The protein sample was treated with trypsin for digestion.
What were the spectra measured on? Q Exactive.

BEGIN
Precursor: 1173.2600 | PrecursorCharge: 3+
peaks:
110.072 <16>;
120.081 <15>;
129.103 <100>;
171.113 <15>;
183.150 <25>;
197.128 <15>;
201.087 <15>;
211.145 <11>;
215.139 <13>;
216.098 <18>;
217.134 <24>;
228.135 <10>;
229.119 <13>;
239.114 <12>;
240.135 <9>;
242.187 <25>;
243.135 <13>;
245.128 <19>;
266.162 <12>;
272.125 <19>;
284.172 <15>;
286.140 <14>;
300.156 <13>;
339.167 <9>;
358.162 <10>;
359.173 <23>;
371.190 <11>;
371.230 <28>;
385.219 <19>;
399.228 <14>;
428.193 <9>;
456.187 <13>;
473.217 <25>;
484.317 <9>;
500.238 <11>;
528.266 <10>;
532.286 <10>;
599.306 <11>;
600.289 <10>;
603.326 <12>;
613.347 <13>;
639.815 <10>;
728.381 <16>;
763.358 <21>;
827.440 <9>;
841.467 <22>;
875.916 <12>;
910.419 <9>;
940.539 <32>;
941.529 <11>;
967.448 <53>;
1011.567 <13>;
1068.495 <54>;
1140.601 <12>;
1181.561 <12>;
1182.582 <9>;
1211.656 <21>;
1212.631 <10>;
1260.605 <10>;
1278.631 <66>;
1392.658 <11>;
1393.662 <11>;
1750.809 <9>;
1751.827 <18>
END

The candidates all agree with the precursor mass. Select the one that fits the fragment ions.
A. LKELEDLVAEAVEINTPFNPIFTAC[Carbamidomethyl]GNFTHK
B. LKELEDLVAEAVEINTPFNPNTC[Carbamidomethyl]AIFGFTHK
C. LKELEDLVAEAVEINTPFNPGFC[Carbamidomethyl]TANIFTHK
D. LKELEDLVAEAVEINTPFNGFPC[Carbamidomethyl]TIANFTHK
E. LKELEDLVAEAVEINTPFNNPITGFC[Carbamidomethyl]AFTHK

LKELEDLVAEAVEINTPFNNPITGFC[Carbamidomethyl]AFTHK (E).

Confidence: 99%
Fragment annotation: y2 (284.172); y3 (385.219); y4 (532.286); y5 (603.326); y6 (763.358); y7 (910.419); y8 (967.448); y9 (1068.495); y10 (1181.561); y11 (1278.631); y11^2+ (639.815); y12 (1392.658); y15 (1750.809); y15^2+ (875.916); b2 (242.187); b3 (371.230); b4 (484.317); b5 (613.347); b6 (728.381); b7 (841.467); b8 (940.539); b9 (1011.567); b10 (1140.601); b11 (1211.656); y1-H2O (129.103); y2-H2O (266.162); y11-H2O (1260.605); internal VA (171.113); internal PI-CO (183.150); internal IT-H2O (197.128); internal AE (201.087); internal PI (211.145); internal IT (215.139); internal NT (216.098); internal PF-CO (217.134); internal IN (228.135); internal DL (229.119); internal TH (239.114); internal EL (243.135); internal PF (245.128); internal AEA (272.125); internal VAE (300.156); internal LED (358.162); internal PFN (359.173); internal VAEA (371.190); internal PFNN (473.217); imm. H (110.072); imm. F (120.081); y12 isotope (1393.662); y15 isotope (1751.827)